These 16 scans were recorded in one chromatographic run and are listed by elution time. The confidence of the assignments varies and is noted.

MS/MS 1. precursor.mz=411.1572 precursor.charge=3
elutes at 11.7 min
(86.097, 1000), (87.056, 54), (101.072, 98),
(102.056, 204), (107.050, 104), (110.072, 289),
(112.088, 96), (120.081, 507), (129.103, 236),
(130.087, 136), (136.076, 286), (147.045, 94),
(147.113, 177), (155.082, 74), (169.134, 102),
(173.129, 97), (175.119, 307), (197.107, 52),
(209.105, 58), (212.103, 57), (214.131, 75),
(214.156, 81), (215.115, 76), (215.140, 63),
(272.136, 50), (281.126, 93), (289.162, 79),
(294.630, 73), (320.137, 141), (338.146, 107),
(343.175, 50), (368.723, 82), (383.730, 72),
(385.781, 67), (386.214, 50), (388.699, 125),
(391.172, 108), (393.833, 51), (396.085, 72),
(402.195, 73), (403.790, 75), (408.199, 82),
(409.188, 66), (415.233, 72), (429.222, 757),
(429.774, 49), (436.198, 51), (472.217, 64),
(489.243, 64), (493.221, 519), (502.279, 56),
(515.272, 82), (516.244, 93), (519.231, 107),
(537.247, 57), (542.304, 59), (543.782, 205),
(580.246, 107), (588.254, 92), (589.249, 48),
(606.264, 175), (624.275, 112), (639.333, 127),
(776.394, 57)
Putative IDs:
1. GREEYEGPNK plus an iron(III) ion in place of three protons (+52.911 Da), site not determined (0.40)
2. something unlisted (0.60)
Fragment matches:
87.056  immonium N
102.056  immonium E
112.088  immonium R-NH3
129.103  y1-H2O
130.087  y1-NH3
136.076  immonium Y
147.113  y1
197.107  b2-NH3
214.131  b2
396.085  b3
415.233  y4

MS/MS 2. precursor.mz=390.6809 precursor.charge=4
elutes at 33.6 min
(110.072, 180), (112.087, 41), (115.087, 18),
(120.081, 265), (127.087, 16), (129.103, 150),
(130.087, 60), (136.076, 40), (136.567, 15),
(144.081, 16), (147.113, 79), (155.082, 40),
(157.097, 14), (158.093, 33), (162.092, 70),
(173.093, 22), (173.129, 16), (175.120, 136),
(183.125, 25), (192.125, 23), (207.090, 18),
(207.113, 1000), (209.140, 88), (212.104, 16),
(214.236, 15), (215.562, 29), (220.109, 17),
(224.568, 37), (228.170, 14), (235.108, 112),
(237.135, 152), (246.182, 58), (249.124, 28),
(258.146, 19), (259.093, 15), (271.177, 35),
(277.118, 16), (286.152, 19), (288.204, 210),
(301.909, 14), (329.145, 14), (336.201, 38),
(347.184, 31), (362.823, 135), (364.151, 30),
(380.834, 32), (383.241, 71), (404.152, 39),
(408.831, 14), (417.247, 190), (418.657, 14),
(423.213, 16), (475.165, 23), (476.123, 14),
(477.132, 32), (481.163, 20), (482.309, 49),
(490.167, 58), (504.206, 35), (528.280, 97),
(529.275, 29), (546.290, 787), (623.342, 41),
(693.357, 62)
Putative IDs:
1. ERHPGSFDVVHVK + an iron(III) ion in place of three protons (+52.911 Da) (site open) (0.40)
2. something unlisted (0.60)
Fragment matches:
110.072  immonium H
112.087  immonium R-NH3
120.081  immonium F
129.103  y1-H2O
130.087  y1-NH3
147.113  y1
192.125  y3^2
228.170  y2-H2O
246.182  y2
383.241  y3
476.123  b3
481.163  b8-H2O^2
482.309  y4
490.167  b8^2

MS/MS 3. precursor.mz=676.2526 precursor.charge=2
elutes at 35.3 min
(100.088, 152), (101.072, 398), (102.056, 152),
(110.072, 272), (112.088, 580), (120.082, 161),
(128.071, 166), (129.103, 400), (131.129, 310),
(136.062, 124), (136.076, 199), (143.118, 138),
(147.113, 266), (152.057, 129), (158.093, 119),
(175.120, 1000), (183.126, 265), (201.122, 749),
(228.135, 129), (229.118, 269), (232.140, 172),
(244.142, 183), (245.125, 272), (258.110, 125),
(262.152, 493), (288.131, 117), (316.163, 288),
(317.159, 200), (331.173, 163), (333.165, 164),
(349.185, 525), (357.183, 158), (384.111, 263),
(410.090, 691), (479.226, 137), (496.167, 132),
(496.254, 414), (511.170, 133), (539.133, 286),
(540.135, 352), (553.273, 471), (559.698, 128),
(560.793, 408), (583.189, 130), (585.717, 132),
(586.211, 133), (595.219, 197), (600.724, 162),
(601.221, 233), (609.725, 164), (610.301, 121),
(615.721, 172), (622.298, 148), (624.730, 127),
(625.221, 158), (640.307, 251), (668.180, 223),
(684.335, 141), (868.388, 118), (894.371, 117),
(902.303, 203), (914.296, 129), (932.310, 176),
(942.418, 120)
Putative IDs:
1. DIQEESTFSSR, carrying an iron(III) ion in place of three protons (+52.911 Da) at an undetermined site (0.90)
Fragment matches:
101.072  immonium Q
102.056  immonium E
112.088  immonium R-NH3
120.082  immonium F
158.093  y1-NH3
175.120  y1
244.142  y2-H2O
245.125  y2-NH3
262.152  y2
331.173  y3-H2O
349.185  y3
410.090  b3
479.226  y4-NH3
496.254  y4
539.133  b4
668.180  b5
684.335  y6
942.418  y8

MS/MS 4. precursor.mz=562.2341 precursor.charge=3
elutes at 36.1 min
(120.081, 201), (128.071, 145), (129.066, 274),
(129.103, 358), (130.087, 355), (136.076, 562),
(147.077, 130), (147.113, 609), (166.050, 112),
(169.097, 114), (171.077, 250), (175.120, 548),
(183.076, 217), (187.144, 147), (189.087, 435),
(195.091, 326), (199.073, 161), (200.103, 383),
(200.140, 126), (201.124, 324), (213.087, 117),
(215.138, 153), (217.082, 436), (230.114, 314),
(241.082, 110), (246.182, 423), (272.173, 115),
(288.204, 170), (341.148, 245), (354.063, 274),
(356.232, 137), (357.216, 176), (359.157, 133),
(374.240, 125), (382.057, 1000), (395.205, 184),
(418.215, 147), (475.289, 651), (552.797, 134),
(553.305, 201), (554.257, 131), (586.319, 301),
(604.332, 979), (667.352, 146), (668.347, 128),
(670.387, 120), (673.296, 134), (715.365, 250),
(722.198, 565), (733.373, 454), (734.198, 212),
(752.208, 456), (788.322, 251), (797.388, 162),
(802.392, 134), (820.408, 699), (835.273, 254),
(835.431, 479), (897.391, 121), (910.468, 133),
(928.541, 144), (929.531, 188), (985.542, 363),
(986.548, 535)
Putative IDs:
1. AQEPESGLSEETQVK plus an iron(III) ion in place of three protons (+52.911 Da), site not determined (0.90)
Fragment matches:
129.103  y1-H2O
130.087  y1-NH3
147.113  y1
183.076  b2-NH3
189.087  int. ES-CO
199.073  int. ES-H2O
200.103  b2
201.124  int. LS
217.082  int. ES
230.114  int. TQ
246.182  y2
341.148  int. ETQ-H2O
354.063  a3
356.232  y3-H2O
357.216  y3-NH3
359.157  int. ETQ
374.240  y3
382.057  b3
475.289  y4
586.319  y5-H2O
604.332  y5
715.365  y6-H2O
733.373  y6
734.198  b7-H2O
752.208  b7
802.392  y7-H2O
820.408  y7

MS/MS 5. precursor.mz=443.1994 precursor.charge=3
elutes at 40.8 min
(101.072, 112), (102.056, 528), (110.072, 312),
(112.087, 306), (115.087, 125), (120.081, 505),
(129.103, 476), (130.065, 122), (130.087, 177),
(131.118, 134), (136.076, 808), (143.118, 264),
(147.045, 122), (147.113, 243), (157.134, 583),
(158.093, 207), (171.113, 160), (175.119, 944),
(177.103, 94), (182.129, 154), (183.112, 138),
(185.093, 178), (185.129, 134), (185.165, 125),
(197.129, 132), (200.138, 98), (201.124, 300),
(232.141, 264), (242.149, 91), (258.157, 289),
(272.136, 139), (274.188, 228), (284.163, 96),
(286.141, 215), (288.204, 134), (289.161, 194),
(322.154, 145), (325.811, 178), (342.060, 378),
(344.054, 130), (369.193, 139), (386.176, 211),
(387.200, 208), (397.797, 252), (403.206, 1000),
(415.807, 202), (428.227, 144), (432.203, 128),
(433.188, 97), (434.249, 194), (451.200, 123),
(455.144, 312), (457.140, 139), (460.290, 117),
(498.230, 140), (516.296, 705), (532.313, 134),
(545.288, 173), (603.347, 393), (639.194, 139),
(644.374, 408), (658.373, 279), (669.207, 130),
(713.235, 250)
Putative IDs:
1. AISSTEAVLNNR with an iron(III) ion in place of three protons (+52.911 Da); the site is not settled (0.90)
Fragment matches:
112.087  immonium R-NH3
157.134  a2
158.093  y1-NH3
175.119  y1
185.129  b2
272.136  y2-NH3
289.161  y2
386.176  y3-NH3
403.206  y3
516.296  y4
713.235  b7

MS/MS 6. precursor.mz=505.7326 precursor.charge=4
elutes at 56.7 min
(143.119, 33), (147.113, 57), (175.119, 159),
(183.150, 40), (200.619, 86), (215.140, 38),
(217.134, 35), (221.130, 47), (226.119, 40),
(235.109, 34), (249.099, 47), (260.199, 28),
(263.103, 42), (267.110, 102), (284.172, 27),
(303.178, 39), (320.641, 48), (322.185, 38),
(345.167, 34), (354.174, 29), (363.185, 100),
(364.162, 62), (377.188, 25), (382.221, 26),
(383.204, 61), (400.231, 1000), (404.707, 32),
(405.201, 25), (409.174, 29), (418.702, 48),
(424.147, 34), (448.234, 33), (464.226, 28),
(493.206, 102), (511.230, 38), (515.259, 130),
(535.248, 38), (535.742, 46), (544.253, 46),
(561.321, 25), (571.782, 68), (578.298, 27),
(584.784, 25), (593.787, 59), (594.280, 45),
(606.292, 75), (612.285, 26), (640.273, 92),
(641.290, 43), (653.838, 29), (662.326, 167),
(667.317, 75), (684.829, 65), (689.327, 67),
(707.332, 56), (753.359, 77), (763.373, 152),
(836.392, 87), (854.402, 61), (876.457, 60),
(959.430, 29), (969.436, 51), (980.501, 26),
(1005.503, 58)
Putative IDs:
1. AAFGISDSYVDGSSFDPQR selected as M+1 (0.90)
PTMs: none
Monoisotopic mass: 2017.9017 Da
Fragment matches:
175.119  y1
200.619  y3^2
303.178  y2
382.221  y3-H2O
383.204  y3-NH3
400.231  y3
418.702  y7^2
515.259  y4
836.392  y7

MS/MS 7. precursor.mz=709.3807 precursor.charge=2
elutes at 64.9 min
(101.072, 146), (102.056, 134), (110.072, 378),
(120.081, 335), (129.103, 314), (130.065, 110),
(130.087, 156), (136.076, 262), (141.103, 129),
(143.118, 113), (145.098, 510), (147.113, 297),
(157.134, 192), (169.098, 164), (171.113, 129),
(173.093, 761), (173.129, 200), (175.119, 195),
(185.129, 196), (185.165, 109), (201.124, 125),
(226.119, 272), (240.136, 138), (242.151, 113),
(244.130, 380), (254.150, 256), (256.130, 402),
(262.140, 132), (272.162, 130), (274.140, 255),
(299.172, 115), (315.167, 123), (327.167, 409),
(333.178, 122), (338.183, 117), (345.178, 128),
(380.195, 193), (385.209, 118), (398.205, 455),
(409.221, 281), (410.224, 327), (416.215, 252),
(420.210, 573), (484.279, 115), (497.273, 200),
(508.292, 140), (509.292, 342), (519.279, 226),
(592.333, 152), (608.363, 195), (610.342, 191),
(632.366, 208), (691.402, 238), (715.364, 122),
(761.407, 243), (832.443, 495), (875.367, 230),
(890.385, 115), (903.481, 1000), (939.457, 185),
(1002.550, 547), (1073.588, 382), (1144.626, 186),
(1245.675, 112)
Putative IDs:
1. TATAAVAAELVSADK (0.99)
PTMs: none
Monoisotopic mass: 1416.7460 Da
Fragment matches:
102.056  immonium E
129.103  y1-H2O
130.087  y1-NH3
143.118  int. AV-CO
145.098  a2
147.113  y1
171.113  int. AV
173.093  b2
242.151  int. AAV
244.130  y2-H2O
256.130  b3-H2O
262.140  y2
274.140  b3
315.167  y3-H2O
327.167  b4-H2O
333.178  y3
345.178  b4
385.209  int. AAEL
398.205  b5-H2O
416.215  b5
420.210  y4
497.273  b6-H2O
519.279  y5
632.366  y6
761.407  y7
832.443  y8
903.481  y9
1002.550  y10
1073.588  y11
1144.626  y12
1245.675  y13

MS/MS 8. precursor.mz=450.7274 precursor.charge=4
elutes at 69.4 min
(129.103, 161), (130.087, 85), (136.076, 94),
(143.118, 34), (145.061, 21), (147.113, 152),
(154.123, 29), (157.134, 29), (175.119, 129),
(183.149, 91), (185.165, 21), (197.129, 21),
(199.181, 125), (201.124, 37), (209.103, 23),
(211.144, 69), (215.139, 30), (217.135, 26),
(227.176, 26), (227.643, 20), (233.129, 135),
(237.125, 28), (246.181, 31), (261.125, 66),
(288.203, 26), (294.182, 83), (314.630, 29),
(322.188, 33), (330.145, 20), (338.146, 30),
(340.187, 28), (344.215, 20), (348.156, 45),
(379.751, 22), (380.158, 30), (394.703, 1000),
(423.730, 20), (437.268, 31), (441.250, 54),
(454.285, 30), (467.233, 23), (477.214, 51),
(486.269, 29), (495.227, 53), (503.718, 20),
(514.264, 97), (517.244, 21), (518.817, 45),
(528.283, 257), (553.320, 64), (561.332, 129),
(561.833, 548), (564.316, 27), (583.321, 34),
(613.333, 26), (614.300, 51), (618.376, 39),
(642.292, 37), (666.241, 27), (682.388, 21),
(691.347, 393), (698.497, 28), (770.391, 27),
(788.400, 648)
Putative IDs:
1. VREEVPLELVEAHVK with an iron(III) ion in place of three protons (+52.911 Da) (unlocalised) (0.40)
2. something unlisted (0.60)
Fragment matches:
129.103  y1-H2O
130.087  y1-NH3
147.113  y1
227.643  y4^2
246.181  y2
454.285  y4
583.321  y5
666.241  b5
682.388  y6

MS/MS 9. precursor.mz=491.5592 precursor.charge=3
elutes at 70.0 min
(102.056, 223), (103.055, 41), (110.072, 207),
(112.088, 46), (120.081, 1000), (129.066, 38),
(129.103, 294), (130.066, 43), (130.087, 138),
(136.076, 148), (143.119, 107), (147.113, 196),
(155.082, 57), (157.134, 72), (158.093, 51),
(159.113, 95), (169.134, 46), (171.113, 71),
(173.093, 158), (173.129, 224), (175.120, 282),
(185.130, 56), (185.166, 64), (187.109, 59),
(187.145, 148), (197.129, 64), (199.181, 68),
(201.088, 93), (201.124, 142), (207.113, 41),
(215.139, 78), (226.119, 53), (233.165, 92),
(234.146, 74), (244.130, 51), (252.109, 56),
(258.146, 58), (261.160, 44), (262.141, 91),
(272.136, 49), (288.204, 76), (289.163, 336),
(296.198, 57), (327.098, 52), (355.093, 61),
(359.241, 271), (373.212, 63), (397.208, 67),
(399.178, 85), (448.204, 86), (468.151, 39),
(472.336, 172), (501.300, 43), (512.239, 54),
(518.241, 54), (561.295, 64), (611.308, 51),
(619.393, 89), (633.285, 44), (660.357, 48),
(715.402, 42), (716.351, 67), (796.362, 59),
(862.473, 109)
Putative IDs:
1. KADVEEEFLALR + an iron(III) ion in place of three protons (+52.911 Da) (site open) (0.40)
2. something unlisted (0.60)
Fragment matches:
102.056  immonium E
112.088  immonium R-NH3
120.081  immonium F
158.093  y1-NH3
175.120  y1
288.204  y2
359.241  y3
619.393  y5

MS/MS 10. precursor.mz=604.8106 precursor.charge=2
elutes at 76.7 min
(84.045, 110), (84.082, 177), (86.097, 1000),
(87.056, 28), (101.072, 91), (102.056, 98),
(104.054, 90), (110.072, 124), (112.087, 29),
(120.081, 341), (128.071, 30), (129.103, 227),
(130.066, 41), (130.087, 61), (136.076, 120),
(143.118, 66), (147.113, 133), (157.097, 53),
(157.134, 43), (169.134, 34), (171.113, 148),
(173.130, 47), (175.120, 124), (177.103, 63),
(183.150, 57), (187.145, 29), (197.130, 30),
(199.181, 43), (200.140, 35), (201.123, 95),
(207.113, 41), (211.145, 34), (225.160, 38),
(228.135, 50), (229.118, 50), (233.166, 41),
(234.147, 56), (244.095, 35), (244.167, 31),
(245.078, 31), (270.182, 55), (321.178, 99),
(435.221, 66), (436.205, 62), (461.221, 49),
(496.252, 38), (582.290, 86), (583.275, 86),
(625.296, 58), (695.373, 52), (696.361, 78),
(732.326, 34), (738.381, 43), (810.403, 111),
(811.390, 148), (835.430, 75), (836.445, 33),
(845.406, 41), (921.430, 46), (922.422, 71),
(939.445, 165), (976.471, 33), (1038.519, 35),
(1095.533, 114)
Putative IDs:
1. LGVQDLFN(deam)SSK (0.85)
2. LGVQ(deam)DLFNSSK (0.15)
These differ only in where the modification sits.
PTMs: deamidation on N8
Monoisotopic mass: 1207.6085 Da
Fragment matches for the first candidate:
84.045  immonium Q-NH3
84.082  immonium K-NH3
86.097  immonium L/I
101.072  immonium Q
120.081  immonium F
129.103  y1-H2O
130.087  y1-NH3
143.118  a2
147.113  y1
157.097  int. GV
171.113  b2
200.140  int. VQ-CO
201.123  int. DL-CO
228.135  int. VQ
229.118  int. DL
234.147  y2
244.095  int. QD
270.182  b3
321.178  y3
436.205  y4
461.221  y8-H2O^2
583.275  y5
696.361  y6
811.390  y7
921.430  y8-H2O
922.422  y8-NH3
939.445  y8
1038.519  y9
1095.533  y10

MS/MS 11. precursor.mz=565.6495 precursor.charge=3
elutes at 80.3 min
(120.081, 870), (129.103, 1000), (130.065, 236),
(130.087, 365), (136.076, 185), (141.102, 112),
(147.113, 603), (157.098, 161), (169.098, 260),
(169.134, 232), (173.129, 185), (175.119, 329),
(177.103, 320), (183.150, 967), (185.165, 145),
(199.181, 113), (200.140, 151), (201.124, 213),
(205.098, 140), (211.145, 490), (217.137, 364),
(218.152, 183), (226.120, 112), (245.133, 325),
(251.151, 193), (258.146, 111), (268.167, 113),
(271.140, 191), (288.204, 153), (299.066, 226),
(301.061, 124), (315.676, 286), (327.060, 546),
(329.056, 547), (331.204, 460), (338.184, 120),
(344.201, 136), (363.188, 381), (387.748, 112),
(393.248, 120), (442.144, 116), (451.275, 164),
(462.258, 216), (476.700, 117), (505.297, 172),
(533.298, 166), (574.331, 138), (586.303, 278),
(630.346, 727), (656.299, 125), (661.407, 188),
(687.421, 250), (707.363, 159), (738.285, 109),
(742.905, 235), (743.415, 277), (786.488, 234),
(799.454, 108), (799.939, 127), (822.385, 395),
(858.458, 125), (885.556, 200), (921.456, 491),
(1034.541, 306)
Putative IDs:
1. PLISLHLVDSDSSLAK (0.99)
PTMs: none
Monoisotopic mass: 1693.9251 Da
Fragment matches:
129.103  y1-H2O
130.087  y1-NH3
147.113  y1
183.150  a2
200.140  y2-H2O
201.124  y2-NH3
211.145  b2
218.152  y2
331.204  b6^2
338.184  int. SLH
387.748  b7^2
393.248  b4-H2O
505.297  y5
533.298  y15^3
586.303  y11^2
661.407  b6
707.363  y7
742.905  y14^2
799.454  y15^2
822.385  y8
921.456  y9
1034.541  y10

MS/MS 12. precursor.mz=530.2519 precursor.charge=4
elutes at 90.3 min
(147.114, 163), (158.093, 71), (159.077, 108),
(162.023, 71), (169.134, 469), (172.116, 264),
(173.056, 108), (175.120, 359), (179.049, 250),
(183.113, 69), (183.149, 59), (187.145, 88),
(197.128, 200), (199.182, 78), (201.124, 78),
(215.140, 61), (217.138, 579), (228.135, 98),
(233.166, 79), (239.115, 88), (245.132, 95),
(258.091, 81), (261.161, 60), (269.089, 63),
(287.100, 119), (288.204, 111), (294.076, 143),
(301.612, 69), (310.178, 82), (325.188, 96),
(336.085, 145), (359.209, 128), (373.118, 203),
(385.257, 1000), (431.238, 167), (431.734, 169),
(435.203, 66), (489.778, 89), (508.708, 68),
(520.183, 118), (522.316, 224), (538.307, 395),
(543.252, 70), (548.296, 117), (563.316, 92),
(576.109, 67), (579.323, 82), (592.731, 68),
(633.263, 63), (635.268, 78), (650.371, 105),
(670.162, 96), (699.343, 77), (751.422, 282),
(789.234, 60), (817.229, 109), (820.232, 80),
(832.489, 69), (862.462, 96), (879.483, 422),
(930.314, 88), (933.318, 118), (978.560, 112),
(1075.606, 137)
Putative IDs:
1. MIPC(cam)DFLIPVQTQHPIR plus an iron(III) ion in place of three protons (+52.911 Da), site not determined (0.90)
Fragment matches:
158.093  y1-NH3
169.134  int. PV-CO
175.120  y1
197.128  int. PV
217.138  a2
228.135  int. VQ
233.166  int. FL-CO
245.132  b2
258.091  int. PC(cam)
261.161  int. FL
288.204  y2
325.188  int. PVQ
359.209  y9^3
385.257  y3
431.238  y7-H2O^2
431.734  y7-NH3^2
489.778  y8^2
522.316  y4
538.307  y9^2
650.371  y5
670.162  b5
751.422  y6
789.234  a6
817.229  b6
862.462  y7-NH3
879.483  y7
930.314  b7
978.560  y8
1075.606  y9

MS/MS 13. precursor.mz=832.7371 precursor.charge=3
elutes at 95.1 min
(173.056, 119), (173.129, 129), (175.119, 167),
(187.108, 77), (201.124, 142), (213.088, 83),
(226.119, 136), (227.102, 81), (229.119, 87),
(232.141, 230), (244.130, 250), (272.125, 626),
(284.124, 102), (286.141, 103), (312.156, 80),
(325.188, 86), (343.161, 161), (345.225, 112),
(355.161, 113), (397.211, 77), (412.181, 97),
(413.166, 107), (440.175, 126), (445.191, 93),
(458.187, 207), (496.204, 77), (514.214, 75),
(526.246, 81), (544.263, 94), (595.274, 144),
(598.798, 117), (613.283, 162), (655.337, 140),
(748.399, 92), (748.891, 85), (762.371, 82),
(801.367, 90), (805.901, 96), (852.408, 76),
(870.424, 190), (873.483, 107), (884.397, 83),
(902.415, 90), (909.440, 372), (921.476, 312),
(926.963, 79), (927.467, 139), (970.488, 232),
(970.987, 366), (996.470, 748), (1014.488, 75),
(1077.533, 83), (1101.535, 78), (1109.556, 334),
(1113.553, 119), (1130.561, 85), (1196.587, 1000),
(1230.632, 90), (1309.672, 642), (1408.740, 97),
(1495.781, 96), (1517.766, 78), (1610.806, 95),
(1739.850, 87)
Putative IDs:
1. DGVADVSIEDSVISLSGD(-h2o)HC(cam)IIGR (0.85)
2. something unlisted (0.15)
PTMs: dehydration on D18 and carbamidomethylation on C20
Monoisotopic mass: 2495.1962 Da
Fragment matches:
173.056  b2
173.129  int. SI-CO
175.119  y1
187.108  int. VS
201.124  int. SI
232.141  y2
244.130  a3
272.125  b3
286.141  int. VAD
343.161  b4
345.225  y3
355.161  int. LSGD(-h2o)
440.175  b5-H2O
445.191  int. SIED
458.187  b5
598.798  y11^2
655.337  y12^2
748.399  y14^2
805.901  y15^2
852.408  y7
870.424  y16^2
909.440  y8
926.963  y17^2
927.467  y17^2+i
970.488  y18^2
970.987  y18^2+i
996.470  y9
1077.533  y20^2
1109.556  y10
1196.587  y11
1309.672  y12
1408.740  y13
1495.781  y14
1610.806  y15
1739.850  y16

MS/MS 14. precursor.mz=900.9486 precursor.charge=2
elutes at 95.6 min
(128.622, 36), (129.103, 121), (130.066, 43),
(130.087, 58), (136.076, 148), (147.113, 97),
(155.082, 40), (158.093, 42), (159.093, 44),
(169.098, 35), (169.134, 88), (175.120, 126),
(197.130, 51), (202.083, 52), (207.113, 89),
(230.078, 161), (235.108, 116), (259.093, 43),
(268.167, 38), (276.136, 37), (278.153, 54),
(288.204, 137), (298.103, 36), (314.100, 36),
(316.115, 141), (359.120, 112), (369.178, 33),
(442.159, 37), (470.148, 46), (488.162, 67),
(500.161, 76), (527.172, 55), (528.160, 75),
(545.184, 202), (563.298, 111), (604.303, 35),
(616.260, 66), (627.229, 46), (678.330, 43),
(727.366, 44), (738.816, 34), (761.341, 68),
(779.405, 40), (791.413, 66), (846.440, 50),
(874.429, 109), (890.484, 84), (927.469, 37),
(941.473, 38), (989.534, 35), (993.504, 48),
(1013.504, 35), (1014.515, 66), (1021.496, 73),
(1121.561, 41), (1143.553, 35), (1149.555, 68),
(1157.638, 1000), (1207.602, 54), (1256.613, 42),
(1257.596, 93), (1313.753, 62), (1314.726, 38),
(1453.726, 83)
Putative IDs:
1. (cam)-GDEEGVPAVVIDMSGLR (0.35)
2. something unlisted (0.65)
Fragment matches:
158.093  y1-NH3
169.098  int. PA
169.134  int. VP-CO
175.120  y1
197.130  int. VP
202.083  a2
230.078  b2
259.093  int. EE
268.167  int. VPA
288.204  y2
298.103  int. EEG-H2O
316.115  int. EEG
359.120  b3
470.148  b4-H2O
488.162  b4
527.172  b5-H2O
545.184  b5
563.298  y5
678.330  y6
791.413  y7
890.484  y8
989.534  y9
1157.638  y11

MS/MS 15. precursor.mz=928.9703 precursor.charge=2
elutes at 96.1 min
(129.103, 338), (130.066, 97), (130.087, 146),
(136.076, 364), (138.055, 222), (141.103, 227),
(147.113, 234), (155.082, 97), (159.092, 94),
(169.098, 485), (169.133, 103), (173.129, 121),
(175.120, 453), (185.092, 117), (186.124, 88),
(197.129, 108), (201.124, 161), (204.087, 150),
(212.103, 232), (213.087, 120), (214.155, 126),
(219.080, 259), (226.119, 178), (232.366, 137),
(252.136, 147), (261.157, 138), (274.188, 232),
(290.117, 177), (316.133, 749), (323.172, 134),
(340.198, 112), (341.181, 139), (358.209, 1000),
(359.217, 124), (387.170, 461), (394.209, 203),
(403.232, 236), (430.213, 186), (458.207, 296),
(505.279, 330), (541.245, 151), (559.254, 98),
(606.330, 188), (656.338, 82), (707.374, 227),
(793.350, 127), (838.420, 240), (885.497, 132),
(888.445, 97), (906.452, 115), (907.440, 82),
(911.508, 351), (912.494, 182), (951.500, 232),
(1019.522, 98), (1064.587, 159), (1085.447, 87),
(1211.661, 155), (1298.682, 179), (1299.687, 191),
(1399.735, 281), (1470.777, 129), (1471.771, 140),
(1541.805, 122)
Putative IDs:
1. PAM(ox)AATSFILMTTFPNK (0.99)
PTMs: oxidation on M3
Monoisotopic mass: 1855.9212 Da
Fragment matches:
129.103  y1-H2O
130.087  y1-NH3
141.103  a2
147.113  y1
169.098  b2
212.103  int. PN
219.080  int. AM(ox)
252.136  b3-CH4SO
261.157  y2
290.117  int. AM(ox)A
316.133  b3
323.172  b4-CH4SO
340.198  y3-H2O
341.181  y3-NH3
358.209  y3
387.170  b4
394.209  b5-CH4SO
430.213  a5
458.207  b5
505.279  y4
541.245  b6-H2O
559.254  b6
606.330  y5
707.374  y6
793.350  b8
838.420  y7
888.445  b9-H2O
906.452  b9
951.500  y8
1019.522  b10
1064.587  y9
1211.661  y10
1298.682  y11
1299.687  y11+i
1399.735  y12
1470.777  y13
1471.771  y13+i
1541.805  y14

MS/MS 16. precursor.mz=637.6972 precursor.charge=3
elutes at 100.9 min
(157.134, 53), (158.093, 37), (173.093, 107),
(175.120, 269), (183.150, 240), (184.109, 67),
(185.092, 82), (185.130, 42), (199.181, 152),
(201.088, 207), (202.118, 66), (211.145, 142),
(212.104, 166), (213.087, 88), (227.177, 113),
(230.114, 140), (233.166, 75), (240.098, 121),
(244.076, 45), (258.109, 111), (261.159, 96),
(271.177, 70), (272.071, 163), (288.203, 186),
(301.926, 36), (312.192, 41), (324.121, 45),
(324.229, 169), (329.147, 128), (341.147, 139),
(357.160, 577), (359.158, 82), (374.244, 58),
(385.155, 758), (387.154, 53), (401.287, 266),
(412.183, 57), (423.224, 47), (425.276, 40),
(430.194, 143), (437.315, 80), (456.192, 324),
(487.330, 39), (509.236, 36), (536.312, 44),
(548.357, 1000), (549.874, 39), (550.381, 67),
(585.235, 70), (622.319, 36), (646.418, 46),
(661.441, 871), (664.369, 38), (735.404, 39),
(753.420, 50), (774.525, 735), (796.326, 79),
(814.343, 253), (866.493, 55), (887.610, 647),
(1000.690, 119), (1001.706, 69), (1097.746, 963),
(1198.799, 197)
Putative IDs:
1. C(pyrocam)GAIAEQTPILLLFLLR (0.70)
2. something unlisted (0.30)
Fragment matches:
157.134  int. AI-CO
158.093  y1-NH3
173.093  int. AE-CO
175.120  y1
183.150  int. PI-CO
185.130  int. AI
199.181  int. IL-CO
201.088  int. AE
202.118  int. QT-CO
211.145  int. PI
212.104  int. QT-H2O
227.177  int. IL
230.114  int. QT
233.166  int. LF-CO
240.098  int. EQ-H2O
244.076  a3
258.109  int. EQ
261.159  int. LF
271.177  y2-NH3
272.071  b3
288.203  y2
312.192  int. TPI
324.229  int. PIL
329.147  int. AEQ
341.147  int. EQT-H2O
357.160  a4
359.158  int. EQT
374.244  int. LLF
385.155  b4
401.287  y3
425.276  int. TPIL
430.194  int. AEQT
437.315  int. PILL
456.192  b5
487.330  int. LLLF
548.357  y4
585.235  b6
661.441  y5
774.525  y6
796.326  b8-H2O
814.343  b8
887.610  y7
1000.690  y8
1097.746  y9
1198.799  y10

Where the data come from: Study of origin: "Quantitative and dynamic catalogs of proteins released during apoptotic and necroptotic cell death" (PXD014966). The sample is from Homo sapiens. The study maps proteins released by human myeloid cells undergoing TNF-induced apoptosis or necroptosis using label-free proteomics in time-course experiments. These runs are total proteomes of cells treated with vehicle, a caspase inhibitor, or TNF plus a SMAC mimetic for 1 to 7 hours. The sample: time: 7 h; method: label-free. Enzyme used for proteolysis: trypsin. Fragmentation technique: HCD.